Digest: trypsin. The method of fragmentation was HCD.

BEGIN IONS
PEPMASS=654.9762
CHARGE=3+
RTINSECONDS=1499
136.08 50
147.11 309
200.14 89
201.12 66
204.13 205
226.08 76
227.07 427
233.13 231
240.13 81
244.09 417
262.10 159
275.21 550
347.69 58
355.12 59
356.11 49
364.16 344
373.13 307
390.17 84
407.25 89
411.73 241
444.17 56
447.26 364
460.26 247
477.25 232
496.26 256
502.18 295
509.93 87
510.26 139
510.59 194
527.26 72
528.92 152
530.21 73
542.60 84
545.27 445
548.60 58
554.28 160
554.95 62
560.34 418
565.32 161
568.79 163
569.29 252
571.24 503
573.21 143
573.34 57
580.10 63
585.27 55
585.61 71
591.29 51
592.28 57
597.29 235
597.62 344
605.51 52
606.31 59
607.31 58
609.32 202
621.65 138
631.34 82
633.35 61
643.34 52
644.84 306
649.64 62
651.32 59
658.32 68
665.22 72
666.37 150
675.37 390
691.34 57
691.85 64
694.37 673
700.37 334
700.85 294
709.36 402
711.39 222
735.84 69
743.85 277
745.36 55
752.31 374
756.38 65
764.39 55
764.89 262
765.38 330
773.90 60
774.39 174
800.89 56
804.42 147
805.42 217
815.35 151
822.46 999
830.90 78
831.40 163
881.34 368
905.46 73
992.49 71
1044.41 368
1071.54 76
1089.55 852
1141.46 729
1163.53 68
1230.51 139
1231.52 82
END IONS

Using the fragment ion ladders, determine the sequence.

The neutral mass of the precursor (m/z 654.9762, 3+) is 1961.907 Da.

y ions read from the C-terminal end; the starting point is water plus a proton (19.018):
y1 147.11: +128.09 = K
y2 204.13: +57.02 = G
y3 364.16: +160.03 = C(+57.02)
y4 477.25: +113.09 = L/I
y5 592.28: +115.03 = D
y6 752.31: +160.03 = C(+57.02)
y7 881.34: +129.03 = E
y8 1044.41: +163.07 = Y
y9 1141.46: +97.05 = P
Difference between MH+ and the last y ion: 821.45 = unidentified residues

b ions, from the N-terminus, starting at a proton (1.007):
b? 407.25: +406.24 = unidentified residues
b? 565.32: +158.07 = a mass that would fit A + S, or G + T
b? 694.37: +129.05 = E
b? 822.46: +128.09 = K

So far the sequence reads (406.24 Da)(158.07 Da)EKPYEC(+57.02)DLC(+57.02)GK, with masses in place of the unread parts. Each L may be isoleucine.

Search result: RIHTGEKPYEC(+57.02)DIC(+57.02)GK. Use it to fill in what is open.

RIH weighs 406.244, for the gap of 406.24.
TG weighs 158.069, for the gap of 158.07.
Total: 1961.909 Da calculated, 1961.907 Da from the precursor.

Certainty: 0.99
Annotated peaks: 136.08 = immonium Y; 147.11 = y1; 204.13 = y2; 347.69 = b6++; 364.16 = y3; 390.17 = int(PYE); 407.25 = b3; 411.73 = b7++; 460.26 = b8++; 477.25 = y4; 565.32 = b5; 571.24 = y9++; 592.28 = y5; 606.31 = b10++; 665.22 = int(PYEC(+57.02)D); 666.37 = a6; 694.37 = b6; 743.85 = b12++; 752.31 = y6; 822.46 = b7; 881.34 = y7; 1044.41 = y8; 1141.46 = y9